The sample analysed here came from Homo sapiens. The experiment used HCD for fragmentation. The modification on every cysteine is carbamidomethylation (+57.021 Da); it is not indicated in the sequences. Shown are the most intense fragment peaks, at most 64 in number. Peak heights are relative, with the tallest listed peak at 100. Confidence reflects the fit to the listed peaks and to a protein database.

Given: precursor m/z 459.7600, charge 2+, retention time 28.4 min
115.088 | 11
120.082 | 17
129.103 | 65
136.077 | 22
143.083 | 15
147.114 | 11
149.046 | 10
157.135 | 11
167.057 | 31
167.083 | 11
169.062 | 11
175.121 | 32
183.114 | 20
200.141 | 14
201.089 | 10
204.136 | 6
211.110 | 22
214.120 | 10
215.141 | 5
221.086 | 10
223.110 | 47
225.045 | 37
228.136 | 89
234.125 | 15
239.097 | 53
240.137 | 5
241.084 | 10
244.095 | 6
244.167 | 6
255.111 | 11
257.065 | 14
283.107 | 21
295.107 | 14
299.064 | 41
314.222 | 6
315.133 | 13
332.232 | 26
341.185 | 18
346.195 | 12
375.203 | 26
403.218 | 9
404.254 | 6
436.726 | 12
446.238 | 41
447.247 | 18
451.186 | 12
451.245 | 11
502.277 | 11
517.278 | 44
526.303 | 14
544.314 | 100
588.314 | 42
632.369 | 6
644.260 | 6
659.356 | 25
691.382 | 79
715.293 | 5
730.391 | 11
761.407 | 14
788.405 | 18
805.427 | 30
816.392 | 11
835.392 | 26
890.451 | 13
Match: LNFPDKGK
Posterior probability: 99%
PTMs: none; Chemical formula: C42H67N11O12; Calculated monoisotopic mass: 917.4971 Da; Error: +9.1 ppm; Share of listed intensity explained: 42%; Bonds covered: 6 of 7; Taxon: Homo sapiens
Annotated peaks: 120.08 [imm(F)], 129.10 [y1-H2O], 147.11 [y1], 200.14 [a2], 204.14 [y2], 211.11 [b2-NH3], 228.14 [b2], 314.22 [y3-H2O], 332.23 [y3], 341.19 [internal PDK], 346.20 [y6++], 375.20 [b3], 403.22 [y7++], 451.25 [prec-NH3++], 526.30 [y5-H2O], 544.31 [y5], 691.38 [y6], 788.41 [y7-NH3], 805.43 [y7]
Likely also present: EEAGGEAAAAAAAER/3 at m/z 458.55, with 175.12 [y1], 446.24 [y4], 517.28 [y5], 588.31 [y6], 644.26 [b7], 659.36 [y7], 715.29 [b8], 730.39 [y8]